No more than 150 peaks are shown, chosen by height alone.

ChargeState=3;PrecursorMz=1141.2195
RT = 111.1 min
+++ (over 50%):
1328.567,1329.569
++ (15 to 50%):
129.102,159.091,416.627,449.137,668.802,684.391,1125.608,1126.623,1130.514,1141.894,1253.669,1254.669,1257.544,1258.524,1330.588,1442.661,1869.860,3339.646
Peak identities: 1328.57 [y11] | 684.39 [b6] | 1125.61 [b10] | 1253.67 [b11 +Q] | 129.10 [y1-H2O] | 1442.66 [b25-NH3 2+] | 159.09 [immonium W] | 1254.67 [b11 13C] | 1329.57 [y11 13C]
Peptide call: KIEEAIEQAIQWLDANQLAESDEFEDKMK
Confidence in the match: possible, 60%
Other contenders: something else - possible, 40%
Observed mass: 3420.637 Da

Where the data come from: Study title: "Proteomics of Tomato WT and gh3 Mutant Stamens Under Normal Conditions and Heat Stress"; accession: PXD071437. Organism: Solanum lycopersicum. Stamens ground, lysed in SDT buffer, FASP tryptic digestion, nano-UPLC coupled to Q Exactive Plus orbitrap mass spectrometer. Experimental condition: strain: Micro-Tom; material: stamens from 10 mm floral buds. The proteins were cleaved with trypsin.